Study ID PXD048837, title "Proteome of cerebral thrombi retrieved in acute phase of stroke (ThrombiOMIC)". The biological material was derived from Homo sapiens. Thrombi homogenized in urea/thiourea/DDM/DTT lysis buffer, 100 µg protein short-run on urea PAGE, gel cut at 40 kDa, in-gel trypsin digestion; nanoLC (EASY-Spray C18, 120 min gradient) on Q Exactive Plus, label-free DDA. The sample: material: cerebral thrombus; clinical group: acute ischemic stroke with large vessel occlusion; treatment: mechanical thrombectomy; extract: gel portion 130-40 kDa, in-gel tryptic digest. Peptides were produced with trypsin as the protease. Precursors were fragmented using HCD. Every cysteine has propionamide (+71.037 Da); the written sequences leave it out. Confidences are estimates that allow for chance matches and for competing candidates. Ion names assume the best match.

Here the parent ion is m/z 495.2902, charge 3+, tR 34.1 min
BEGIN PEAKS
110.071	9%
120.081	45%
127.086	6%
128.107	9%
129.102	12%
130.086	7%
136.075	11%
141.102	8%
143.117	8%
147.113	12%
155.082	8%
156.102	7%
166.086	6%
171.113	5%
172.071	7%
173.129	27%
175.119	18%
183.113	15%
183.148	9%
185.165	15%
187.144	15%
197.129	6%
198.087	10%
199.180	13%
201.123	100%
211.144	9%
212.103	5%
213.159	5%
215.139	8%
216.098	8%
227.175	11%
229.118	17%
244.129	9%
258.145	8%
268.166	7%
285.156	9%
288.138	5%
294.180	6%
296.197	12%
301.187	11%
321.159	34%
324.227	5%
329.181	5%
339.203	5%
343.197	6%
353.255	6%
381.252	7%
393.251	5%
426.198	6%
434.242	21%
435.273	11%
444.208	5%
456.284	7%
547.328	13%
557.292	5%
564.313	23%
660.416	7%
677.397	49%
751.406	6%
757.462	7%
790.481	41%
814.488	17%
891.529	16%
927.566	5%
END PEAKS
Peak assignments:
147.113 → y1
321.159 → y2
434.242 → y3
547.328 → y4
660.416 → y5
757.462 → y6
814.488 → y7
927.566 → y8
229.118 → b2
444.208 → b5
557.292 → b6
129.102 → y1-H2O
130.086 → y1-NH3
426.198 → b5-H2O
201.123 → a2
198.087 → internal-ASG-H2O
216.098 → internal-ASG
258.145 → internal-SGL
268.166 → internal-IGP
324.227 → internal-PLI
329.181 → internal-IASG
381.252 → internal-LIGP
Top hit: DIASGLIGPLIICK - 99%
Modifications: only the fixed ones
Chemical formula: C67H118N16O19S
Calculated mass: 1482.8480 Da
Error: +0.5 ppm
Intensity explained: 38%
Bond coverage: 10 of 13
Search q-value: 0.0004
Source protein: Ceruloplasmin (CP, P00450)
Residues: 188-201
Looks chimeric with: VTILELFR, 2+, precursor 495.80. Ions: y1 175.119, y3 435.273, y4 564.313, y5 677.397, y6 790.481, y7 891.529